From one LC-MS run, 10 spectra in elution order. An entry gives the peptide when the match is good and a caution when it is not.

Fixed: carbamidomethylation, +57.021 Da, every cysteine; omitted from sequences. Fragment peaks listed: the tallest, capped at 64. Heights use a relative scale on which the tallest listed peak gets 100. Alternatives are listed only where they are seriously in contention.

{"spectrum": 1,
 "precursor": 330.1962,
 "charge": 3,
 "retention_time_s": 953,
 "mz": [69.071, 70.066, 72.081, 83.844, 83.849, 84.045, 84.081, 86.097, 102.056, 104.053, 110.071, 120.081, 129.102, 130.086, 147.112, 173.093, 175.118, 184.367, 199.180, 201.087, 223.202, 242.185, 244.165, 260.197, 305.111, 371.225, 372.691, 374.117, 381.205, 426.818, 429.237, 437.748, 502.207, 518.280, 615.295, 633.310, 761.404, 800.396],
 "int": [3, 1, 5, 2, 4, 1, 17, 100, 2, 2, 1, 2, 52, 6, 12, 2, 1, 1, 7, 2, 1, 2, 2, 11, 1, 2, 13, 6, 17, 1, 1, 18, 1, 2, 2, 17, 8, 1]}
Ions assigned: {"imm. L/I": 86.097, "y1-H2O": 129.102, "y7 2+": 437.748, "y6 2+": 381.205, "y5": 633.310, "imm. K-NH3": 84.081, "y6-NH3 2+": 372.691, "y1": 147.112, "y2": 260.197, "y6": 761.404, "a2": 199.180, "y1-NH3": 130.086, "DEE internal": 374.117, "y3-H2O": 371.225, "y5-H2O": 615.295, "y4": 518.280, "imm. E": 102.056, "y2-H2O": 242.185, "y7-NH3 2+": 429.237, "imm. E-H2O": 84.045}
Leading candidate: IIKDEELK at M+1 (prob. 0.99)
Modifications: none
Residues whose order the peaks leave open: none

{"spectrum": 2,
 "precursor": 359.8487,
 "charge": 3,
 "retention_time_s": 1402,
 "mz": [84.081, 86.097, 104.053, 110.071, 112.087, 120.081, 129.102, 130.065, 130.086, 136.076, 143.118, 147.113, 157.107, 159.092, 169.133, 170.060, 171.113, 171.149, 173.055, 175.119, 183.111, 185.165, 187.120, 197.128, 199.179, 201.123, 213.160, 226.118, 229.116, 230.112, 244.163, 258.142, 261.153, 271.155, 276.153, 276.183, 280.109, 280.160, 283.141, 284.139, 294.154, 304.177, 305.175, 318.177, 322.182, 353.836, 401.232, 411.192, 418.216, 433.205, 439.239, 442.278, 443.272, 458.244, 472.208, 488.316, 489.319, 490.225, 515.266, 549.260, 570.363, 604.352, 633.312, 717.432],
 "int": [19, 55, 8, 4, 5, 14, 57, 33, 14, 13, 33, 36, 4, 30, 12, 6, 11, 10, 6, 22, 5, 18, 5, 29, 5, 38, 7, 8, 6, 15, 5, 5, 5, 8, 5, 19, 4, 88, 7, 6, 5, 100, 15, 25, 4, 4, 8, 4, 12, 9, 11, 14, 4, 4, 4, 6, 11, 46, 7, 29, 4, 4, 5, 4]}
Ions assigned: {"b2": 304.177, "y1-H2O": 129.102, "y5": 490.225, "y1": 147.113, "imm. W": 159.092, "y3": 318.177, "a2": 276.183, "imm. K-NH3": 84.081, "imm. F": 120.081, "y1-NH3": 130.086, "y4": 433.205, "b3": 401.232, "imm. R-NH3": 112.087, "y2": 261.153, "b4 2+": 294.154, "parent-NH3 3+": 353.836}
Leading candidate: RFPWGDGNK at M+1 (prob. 0.99)
Modifications: none
Residues whose order the peaks leave open: R1-F2

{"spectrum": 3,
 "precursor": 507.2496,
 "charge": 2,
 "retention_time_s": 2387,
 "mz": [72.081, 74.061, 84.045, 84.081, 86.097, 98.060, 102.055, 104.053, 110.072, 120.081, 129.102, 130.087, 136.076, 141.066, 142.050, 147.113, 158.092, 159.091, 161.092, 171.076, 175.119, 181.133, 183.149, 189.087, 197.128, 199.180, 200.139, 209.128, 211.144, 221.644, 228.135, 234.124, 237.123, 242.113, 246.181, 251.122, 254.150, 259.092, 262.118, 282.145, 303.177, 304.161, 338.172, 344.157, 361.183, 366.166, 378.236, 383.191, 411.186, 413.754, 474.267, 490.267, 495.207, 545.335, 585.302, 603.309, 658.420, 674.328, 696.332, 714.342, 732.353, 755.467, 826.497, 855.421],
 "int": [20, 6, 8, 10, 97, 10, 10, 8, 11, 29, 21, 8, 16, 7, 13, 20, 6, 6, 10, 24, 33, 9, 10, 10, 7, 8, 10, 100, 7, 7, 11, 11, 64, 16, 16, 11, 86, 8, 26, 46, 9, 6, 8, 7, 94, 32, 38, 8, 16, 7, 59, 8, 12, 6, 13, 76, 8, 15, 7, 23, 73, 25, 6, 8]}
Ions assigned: {"a3": 254.150, "y5": 603.309, "y6": 732.353, "y4": 474.267, "b3": 282.145, "y1": 175.119, "y6-H2O": 714.342, "imm. V": 72.081, "b4": 411.186, "y5-H2O": 585.302, "imm. E": 102.055, "imm. E-H2O": 84.045, "a4": 383.191, "y2": 304.161, "y1-NH3": 158.092}
Leading candidate: PPSEEVAER (prob. 0.98)
Modifications: none
Residues whose order the peaks leave open: P1-S3, V6-A7

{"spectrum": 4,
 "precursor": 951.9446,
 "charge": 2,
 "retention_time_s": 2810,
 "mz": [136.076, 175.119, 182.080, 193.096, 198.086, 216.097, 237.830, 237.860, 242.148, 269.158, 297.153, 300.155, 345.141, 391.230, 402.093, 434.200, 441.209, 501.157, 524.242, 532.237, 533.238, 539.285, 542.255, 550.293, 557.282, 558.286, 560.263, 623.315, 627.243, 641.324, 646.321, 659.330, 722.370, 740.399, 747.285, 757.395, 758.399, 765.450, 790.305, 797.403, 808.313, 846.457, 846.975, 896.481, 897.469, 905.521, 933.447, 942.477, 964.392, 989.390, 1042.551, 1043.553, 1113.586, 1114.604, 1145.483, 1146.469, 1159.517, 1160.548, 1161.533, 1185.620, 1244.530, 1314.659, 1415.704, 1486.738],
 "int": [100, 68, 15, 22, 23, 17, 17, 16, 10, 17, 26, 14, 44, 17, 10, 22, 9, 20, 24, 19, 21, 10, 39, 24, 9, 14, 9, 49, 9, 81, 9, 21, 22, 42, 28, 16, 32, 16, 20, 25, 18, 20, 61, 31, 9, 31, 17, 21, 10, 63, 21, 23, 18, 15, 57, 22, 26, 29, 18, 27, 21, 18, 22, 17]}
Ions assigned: {"imm. Y": 136.076, "b8-H2O": 641.324, "y11": 989.390, "y13": 1145.483, "y2": 345.141, "b7-H2O": 542.255, "b9": 758.399, "b11-H2O": 896.481, "y8": 747.285, "b4-H2O": 297.153, "b10-H2O": 797.403, "b3-H2O": 198.086, "b8": 659.330, "y14": 1244.530, "b3": 216.097, "y1": 182.080, "b7": 560.263, "b6-H2O": 441.209}
Leading candidate: GGTVSGTVVGVGGQGGSSGGYY (prob. 0.90)
Modifications: none
Residues whose order the peaks leave open: G1-T3, V4-T7, G10-V11, G12-Q14, G15-G20

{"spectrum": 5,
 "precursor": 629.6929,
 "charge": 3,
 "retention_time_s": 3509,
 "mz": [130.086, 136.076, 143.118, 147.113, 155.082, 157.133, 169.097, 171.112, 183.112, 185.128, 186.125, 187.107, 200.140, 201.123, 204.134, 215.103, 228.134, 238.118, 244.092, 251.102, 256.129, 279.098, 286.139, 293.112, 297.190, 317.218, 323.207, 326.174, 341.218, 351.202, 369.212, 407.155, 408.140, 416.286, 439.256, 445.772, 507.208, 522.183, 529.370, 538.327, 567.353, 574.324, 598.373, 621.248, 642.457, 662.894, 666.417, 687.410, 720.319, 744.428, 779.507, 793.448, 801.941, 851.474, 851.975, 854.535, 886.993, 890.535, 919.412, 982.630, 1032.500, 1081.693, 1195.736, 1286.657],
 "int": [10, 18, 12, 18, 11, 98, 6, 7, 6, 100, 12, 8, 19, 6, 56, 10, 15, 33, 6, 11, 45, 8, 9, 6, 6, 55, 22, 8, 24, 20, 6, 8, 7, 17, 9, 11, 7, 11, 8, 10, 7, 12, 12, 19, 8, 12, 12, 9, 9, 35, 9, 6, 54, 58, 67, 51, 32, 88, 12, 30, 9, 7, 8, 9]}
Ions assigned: {"b2": 185.128, "a2": 157.133, "y2": 204.134, "y3": 317.218, "y8": 854.535, "y9": 982.630, "y1": 147.113, "imm. Y": 136.076, "y4": 416.286, "y2-H2O": 186.125, "AV-CO internal": 143.118, "DY-CO internal": 251.102, "PDILV internal": 538.327, "y1-NH3": 130.086, "VD internal": 215.103, "AVD internal": 286.139, "PDIL internal": 439.256, "y6": 642.457, "DY internal": 279.098, "y2-NH3": 187.107, "y5": 529.370, "DYE internal": 408.140, "y10": 1081.693, "VDYE internal": 507.208, "AV internal": 171.112, "YE internal": 293.112}
Leading candidate: LAVDYEDVKPDILVLGK (prob. 0.90)
Modifications: none
Residues whose order the peaks leave open: L1-A2, V3-D7, P10-D11

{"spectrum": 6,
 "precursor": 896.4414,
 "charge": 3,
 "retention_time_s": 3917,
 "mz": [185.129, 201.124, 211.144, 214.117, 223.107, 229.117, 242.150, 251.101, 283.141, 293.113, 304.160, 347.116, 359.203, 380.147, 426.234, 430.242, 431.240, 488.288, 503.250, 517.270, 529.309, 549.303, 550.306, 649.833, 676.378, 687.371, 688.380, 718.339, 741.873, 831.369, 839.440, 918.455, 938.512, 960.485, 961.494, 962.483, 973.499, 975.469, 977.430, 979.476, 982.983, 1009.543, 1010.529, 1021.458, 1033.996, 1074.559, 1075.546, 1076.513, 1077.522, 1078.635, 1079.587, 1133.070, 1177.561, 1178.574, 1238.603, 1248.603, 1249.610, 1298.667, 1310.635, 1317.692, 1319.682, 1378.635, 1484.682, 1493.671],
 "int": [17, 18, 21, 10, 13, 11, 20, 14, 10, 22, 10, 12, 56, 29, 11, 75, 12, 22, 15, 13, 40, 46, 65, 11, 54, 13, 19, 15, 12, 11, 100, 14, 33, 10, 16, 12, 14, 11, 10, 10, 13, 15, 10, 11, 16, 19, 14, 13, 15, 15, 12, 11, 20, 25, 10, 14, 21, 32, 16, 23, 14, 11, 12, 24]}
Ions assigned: {"y7": 839.440, "y4": 430.242, "y3": 359.203, "y6": 676.378, "y5": 529.309, "y8": 938.512, "b2": 293.113, "y12": 1310.635, "y9": 1009.543, "b6": 718.339, "b4": 503.250, "b8": 918.455, "SSGD internal": 347.116, "b9": 975.469, "PISQ internal": 426.234}
Leading candidate: YEPISQSIGVQSSGDEAVYFVAPSR at M+1 (prob. 0.99)
Modifications: none
Residues whose order the peaks leave open: Y1-E2, P3-I4, S5-Q6, S7-I8, V10-S13, G14-E16, P23-R25

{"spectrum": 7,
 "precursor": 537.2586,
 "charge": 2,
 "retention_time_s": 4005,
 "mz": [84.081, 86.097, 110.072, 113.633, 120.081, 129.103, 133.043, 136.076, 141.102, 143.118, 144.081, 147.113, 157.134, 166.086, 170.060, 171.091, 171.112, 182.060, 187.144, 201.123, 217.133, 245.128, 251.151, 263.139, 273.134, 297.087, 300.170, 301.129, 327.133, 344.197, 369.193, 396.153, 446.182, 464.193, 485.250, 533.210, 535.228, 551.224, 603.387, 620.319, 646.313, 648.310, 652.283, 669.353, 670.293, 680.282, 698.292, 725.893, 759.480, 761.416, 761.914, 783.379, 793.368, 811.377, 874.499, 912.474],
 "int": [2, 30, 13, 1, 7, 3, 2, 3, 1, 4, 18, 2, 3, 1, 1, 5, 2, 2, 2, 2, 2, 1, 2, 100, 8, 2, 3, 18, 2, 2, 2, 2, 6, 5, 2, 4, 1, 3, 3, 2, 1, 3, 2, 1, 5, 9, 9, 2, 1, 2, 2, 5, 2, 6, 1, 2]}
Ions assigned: {"y2": 263.139, "imm. L/I": 86.097, "b2": 301.129, "imm. H": 110.072, "b5-H2O": 680.282, "b5": 698.292, "a2": 273.134, "imm. F": 120.081, "b6": 811.377, "b3-H2O": 446.182, "b3": 464.193, "a6": 783.379, "a5": 670.293, "b4-H2O": 533.210, "b4": 551.224, "imm. Y": 136.076, "YY internal": 327.133, "b6-H2O": 793.368, "y2-H2O": 245.128, "y1": 166.086}
Leading candidate: HYYSFIPF (prob. 0.99)
Modifications: none
Residues whose order the peaks leave open: H1-Y2

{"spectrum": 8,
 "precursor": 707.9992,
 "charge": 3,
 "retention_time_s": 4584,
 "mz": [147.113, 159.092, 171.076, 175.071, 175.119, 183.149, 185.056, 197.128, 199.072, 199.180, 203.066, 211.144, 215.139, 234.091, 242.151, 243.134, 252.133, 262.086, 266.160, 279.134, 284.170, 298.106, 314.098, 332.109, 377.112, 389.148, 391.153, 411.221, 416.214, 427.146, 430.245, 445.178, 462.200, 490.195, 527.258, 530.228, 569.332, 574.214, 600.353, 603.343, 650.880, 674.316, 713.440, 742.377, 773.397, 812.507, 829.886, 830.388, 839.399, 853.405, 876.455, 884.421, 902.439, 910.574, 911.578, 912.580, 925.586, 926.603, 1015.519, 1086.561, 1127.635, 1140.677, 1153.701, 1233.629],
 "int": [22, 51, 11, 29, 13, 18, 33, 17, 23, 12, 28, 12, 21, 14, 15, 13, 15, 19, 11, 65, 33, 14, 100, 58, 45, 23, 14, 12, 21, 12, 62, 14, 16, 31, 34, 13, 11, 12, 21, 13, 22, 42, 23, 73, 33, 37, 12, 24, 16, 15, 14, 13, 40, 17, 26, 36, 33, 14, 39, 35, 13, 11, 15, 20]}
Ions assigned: {"y6": 742.377, "imm. W": 159.092, "y14-H2O 2+": 830.388, "y1": 147.113, "y14 2+": 839.399, "y7-NH3": 853.405, "y3": 411.221}
Leading candidate: GVWTPTAMEFMQPSFYTK at M+1 (prob. 0.35)

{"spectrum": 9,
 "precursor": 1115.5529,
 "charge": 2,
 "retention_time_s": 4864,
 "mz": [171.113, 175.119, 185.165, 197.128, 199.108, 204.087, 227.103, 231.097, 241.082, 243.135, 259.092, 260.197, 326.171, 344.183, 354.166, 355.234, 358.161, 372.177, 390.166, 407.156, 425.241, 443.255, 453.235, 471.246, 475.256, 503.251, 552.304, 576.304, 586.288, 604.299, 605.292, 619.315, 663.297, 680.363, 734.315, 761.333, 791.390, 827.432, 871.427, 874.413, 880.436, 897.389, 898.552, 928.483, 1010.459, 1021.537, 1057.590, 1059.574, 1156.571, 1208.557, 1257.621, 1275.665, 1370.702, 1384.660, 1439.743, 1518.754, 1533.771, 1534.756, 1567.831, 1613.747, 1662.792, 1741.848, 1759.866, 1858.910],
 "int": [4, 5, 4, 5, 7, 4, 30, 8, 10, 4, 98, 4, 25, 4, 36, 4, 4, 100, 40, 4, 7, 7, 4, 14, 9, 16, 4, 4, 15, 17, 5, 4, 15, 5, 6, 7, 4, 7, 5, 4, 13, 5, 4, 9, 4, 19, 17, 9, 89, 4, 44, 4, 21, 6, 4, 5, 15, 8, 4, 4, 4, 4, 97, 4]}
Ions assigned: {"b3": 372.177, "b2": 259.092, "y14": 1759.866, "y9": 1156.571, "y10": 1257.621, "PEY internal": 390.166, "b3-H2O": 354.166, "PE internal": 227.103, "VPE internal": 326.171, "y11": 1370.702, "PEYLT internal": 604.299, "PEYL internal": 503.251, "y12": 1533.771, "b4": 471.246, "y14 2+": 880.436, "b2-H2O": 241.082, "YLTP internal": 475.256, "y7": 928.483, "a2": 231.097, "y6": 827.432, "TP internal": 199.108, "a4": 443.255, "PMTFQE internal": 734.315, "y14-H2O 2+": 871.427, "VP internal": 197.128, "y5": 680.363, "b4-H2O": 453.235, "y2": 260.197, "y4": 552.304, "y14-H2O": 1741.848, "EI internal": 243.135, "a3": 344.183, "TP-CO internal": 171.113}
Leading candidate: EEIVPEYLTPMTFQEYLK (prob. 0.99)
Modifications: none
Residues whose order the peaks leave open: P5-E6, P10-M11, E15-Y16, L17-K18

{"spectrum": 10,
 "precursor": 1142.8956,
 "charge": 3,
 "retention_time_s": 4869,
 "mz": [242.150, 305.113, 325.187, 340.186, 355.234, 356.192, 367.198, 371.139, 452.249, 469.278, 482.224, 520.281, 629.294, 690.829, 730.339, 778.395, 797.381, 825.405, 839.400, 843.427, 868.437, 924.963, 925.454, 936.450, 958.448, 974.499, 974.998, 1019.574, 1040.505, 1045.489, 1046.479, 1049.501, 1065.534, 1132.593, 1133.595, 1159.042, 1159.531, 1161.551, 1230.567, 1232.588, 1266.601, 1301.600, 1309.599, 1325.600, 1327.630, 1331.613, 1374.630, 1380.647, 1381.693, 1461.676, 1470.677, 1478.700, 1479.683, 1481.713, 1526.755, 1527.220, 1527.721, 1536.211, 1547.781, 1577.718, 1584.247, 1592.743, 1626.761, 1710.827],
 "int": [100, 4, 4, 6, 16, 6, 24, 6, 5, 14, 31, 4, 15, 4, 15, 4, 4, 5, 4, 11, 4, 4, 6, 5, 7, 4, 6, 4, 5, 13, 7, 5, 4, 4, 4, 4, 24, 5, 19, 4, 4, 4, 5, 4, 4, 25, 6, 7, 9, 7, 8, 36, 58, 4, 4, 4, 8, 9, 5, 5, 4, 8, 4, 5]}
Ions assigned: {"b2": 242.150, "y13": 1478.700, "y4": 482.224, "y12": 1331.613, "y3": 367.198, "y10": 1159.531, "y11": 1230.567, "b3": 355.234, "y6": 730.339, "y5": 629.294, "b4": 469.278, "y9": 1045.489, "y7": 843.427, "y28 2+": 1536.211, "y27-NH3 2+": 1470.677, "y29 2+": 1592.743, "y28-NH3 2+": 1527.721, "y8": 958.448, "y13-NH3": 1461.676, "QIN internal": 356.192, "b18 2+ isotope": 974.998, "PIE internal": 340.186, "b4-NH3": 452.249, "y24 2+": 1309.599, "y7-H2O": 825.405, "y29-NH3 2+": 1584.247, "b17 2+": 924.963, "y21 2+": 1159.042, "b18 2+": 974.499, "INP internal": 325.187, "y28-H2O 2+": 1527.220}
Leading candidate: LQINPIEAMVHSSLSNNVFTANSDLTFN[Deamidated]GYK at M+1 (prob. 0.80)

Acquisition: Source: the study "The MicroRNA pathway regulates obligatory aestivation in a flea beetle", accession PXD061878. Organism(s): Psylliodes chrysocephalus. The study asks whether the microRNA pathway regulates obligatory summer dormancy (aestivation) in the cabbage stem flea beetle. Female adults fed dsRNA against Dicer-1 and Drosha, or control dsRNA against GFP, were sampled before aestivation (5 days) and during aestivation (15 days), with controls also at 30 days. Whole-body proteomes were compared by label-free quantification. Sample details: material: whole body, adult females (pool of 4). Digestion was done with trypsin. The instrument in this experiment was Q Exactive; ions were fragmented by HCD.